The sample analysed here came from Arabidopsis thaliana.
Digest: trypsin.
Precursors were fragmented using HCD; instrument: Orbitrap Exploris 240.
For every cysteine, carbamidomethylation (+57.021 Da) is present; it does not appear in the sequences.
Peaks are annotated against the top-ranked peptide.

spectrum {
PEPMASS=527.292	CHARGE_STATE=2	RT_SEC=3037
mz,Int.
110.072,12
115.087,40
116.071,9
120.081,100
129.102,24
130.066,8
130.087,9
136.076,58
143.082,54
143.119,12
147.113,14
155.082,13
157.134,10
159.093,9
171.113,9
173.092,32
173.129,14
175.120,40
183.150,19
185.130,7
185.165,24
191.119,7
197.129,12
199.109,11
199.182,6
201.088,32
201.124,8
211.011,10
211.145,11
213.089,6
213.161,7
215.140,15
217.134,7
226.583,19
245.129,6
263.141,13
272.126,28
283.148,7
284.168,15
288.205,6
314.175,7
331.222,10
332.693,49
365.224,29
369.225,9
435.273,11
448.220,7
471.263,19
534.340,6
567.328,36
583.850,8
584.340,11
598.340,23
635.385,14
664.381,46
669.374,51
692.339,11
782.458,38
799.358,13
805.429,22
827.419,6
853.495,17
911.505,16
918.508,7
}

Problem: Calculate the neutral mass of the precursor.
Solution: It is 1052.569 Da, since (m/z − 1.00728) × 2 gives that value.

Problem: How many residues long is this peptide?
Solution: Its length is 9 residues.

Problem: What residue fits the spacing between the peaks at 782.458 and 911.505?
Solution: The gap equals 129.047 and corresponds to glutamate (E), which has a residue mass of 129.043.

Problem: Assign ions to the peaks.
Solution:
a2 115.09
imm F 120.08
imm Y 136.08
b2 143.08
y1 175.12
b3 272.13
y2 288.21
y3 435.27
y4 598.34
y5 669.37
y6 782.46
y7 911.51

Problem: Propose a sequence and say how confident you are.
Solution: AAELAYFLR 99%
Another precursor seems to contribute: GKFDPFLLPPTPPR, 3+, precursor 527.97. Ions: y3 369.23, b4 448.22, y5 567.33, y6 664.38, b6 692.34, b7 805.43, b8 918.51